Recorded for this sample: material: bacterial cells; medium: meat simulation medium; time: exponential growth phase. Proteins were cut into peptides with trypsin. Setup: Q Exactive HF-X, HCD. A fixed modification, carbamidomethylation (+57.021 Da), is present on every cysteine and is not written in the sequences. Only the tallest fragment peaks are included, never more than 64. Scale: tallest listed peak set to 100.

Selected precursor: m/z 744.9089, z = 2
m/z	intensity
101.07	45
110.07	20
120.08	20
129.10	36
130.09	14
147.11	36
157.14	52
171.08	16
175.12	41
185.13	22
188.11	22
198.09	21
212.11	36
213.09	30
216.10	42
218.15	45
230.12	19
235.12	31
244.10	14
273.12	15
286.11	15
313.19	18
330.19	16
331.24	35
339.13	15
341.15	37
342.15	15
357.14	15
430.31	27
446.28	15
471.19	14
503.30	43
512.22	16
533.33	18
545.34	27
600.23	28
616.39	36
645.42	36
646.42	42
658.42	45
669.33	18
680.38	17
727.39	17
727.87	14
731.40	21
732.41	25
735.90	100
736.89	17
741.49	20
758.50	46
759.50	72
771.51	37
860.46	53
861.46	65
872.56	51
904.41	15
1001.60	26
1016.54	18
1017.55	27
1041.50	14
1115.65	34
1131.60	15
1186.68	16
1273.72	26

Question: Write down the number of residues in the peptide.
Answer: Residues: 14.

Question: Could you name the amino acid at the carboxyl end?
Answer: Lysine, written K.

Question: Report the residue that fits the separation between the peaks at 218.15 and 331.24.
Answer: They sit 113.09 apart, and that matches leucine or isoleucine (L/I) (residue mass 113.08).

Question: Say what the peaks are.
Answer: 101.07: a1, 129.10: y1-H2O, 130.09: y1-NH3, 147.11: y1, 188.11: a2, 198.09: b2-H2O, 216.10: b2, 218.15: y2, 273.12: int. SAN, 286.11: b3-NH3, 331.24: y3, 357.14: b4-NH3, 430.31: y4, 471.19: b5-NH3, 545.34: y5, 600.23: b6-NH3, 658.42: y6, 735.90: prec-H2O²⁺, 771.51: y7, 872.56: y8, 1001.60: y9, 1041.50: b10-H2O, 1115.65: y10, 1186.68: y11, 1273.72: y12

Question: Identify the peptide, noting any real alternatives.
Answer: QSSANETILDVLAK (very strong, 99%)

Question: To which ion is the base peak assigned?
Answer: The peak at m/z 735.90 is the ion prec-H2O²⁺, which here means the whole peptide after loss of water.

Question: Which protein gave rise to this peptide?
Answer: MapZ extracellular domain-containing protein (BTBSAS_10020, A0A2X0QWI5, Brochothrix thermosphacta), residues 192 to 205.